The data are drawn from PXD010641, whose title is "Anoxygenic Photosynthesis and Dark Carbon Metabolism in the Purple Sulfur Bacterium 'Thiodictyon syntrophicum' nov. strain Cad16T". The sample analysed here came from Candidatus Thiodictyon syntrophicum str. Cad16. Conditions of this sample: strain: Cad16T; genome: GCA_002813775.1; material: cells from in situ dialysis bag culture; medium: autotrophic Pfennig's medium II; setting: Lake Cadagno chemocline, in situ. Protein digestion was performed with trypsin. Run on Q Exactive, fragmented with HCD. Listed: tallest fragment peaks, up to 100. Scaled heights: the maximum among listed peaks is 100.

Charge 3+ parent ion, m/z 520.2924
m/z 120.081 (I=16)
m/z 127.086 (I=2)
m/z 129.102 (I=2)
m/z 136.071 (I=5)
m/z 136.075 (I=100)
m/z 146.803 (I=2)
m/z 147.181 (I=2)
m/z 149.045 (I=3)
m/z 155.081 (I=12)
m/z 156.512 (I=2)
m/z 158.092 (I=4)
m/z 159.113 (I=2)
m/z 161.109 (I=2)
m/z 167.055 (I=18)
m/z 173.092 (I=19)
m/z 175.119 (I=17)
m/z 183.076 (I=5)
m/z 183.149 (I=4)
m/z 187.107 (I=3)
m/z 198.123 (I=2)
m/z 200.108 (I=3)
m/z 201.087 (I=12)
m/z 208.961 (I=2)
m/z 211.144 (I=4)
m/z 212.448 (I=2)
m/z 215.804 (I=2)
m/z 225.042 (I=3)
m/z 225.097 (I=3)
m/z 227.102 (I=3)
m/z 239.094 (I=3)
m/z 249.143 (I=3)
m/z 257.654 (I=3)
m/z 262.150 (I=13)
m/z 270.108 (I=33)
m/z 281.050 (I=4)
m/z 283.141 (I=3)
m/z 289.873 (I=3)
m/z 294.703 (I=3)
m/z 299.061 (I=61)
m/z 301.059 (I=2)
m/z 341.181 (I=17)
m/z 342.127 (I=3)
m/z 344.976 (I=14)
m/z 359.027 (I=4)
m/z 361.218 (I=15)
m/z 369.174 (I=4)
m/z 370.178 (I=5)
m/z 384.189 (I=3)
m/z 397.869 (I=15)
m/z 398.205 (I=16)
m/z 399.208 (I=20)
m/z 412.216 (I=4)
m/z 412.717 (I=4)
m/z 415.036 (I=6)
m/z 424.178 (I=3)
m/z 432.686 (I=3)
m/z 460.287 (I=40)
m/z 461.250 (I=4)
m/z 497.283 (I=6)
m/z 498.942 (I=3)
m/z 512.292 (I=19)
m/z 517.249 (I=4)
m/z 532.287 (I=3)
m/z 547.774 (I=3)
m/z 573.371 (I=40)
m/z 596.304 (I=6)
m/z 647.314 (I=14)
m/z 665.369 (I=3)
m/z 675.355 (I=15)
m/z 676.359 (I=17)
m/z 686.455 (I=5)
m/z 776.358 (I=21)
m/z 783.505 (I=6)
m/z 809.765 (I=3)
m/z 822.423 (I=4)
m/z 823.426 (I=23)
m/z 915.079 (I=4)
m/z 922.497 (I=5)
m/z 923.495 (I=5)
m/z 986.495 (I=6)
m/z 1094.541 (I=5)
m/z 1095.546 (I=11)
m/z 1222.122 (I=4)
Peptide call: KGFGAADEPLLVSVR
How sure: 99%
Modified residues: none | Molecular formula: C70H115N19O21 | Matched intensity: 24% | Cleavages seen: 9 of 14 | Protein: Pyruvate, phosphate dikinase (THSYN_04510, A0A2K8U4G1)
Ions assigned:
175.119	y1
361.218	y3
460.287	y4
573.371	y5
686.455	y6
783.505	y7
461.250	b5
532.287	b6
647.314	b7
776.358	b8
986.495	b10
158.092	y1-NH3
342.127	int(DEP)
120.081	imm F